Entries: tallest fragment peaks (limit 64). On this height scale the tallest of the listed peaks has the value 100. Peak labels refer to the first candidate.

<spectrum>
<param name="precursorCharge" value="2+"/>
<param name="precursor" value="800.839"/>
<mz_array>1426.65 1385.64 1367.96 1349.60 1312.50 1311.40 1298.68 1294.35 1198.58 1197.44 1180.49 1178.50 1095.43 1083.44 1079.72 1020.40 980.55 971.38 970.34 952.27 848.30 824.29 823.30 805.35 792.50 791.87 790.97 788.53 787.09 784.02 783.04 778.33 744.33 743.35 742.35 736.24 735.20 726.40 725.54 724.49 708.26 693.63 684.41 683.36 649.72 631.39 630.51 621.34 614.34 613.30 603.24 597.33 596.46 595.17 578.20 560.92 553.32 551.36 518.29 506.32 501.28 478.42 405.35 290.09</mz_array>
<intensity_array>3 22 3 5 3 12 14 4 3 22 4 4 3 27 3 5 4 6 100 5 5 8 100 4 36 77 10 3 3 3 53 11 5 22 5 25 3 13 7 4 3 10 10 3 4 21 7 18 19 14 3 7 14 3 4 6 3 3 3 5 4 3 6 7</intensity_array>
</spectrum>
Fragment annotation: y2 at 290.09, y4 at 506.32, y5 at 621.34, y6 at 736.24, y7 at 823.30, y8 at 970.34, y9 at 1083.44, y10 at 1197.44, y11 at 1298.68, y11^2 at 649.72, y12 at 1385.64, y12^2 at 693.63, b5 at 518.29, b6 at 631.39, b7 at 778.33, b9 at 980.55, b10 at 1095.43, b12 at 1311.40, b13 at 1426.65, y7-18 at 805.35, y10-17 at 1180.49, y12-18^2 at 684.41, b5-17 at 501.28, b6-18 at 613.30, b6-17 at 614.34, b8-17 at 848.30, b11-18 at 1178.50, precursor-18^2 at 791.87, y7 iso1 at 824.29, y8 iso1 at 971.38, y10 iso1 at 1198.58, b12 iso1 at 1312.50
Best hit: TNSTNLFSDDTDDR - high, 99%
Modifications: none
Formula: C63H97N19O30
Calculated mass: 1599.6649 Da
Matched intensity: 69%
Bonds covered: 11 of 13
Order not fixed by the main ion series: T1-N2, T11-D12

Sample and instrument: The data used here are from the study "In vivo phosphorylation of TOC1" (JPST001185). Biological source: Arabidopsis thaliana. Sample conditions: material: leaf; extract: anti-Myc immunoprecipitate, SDS-PAGE gel band. Proteolysis was carried out with trypsin. Spectrometer: LTQ Orbitrap. Fragments were measured at unit resolution, so match them within 0.5 m/z.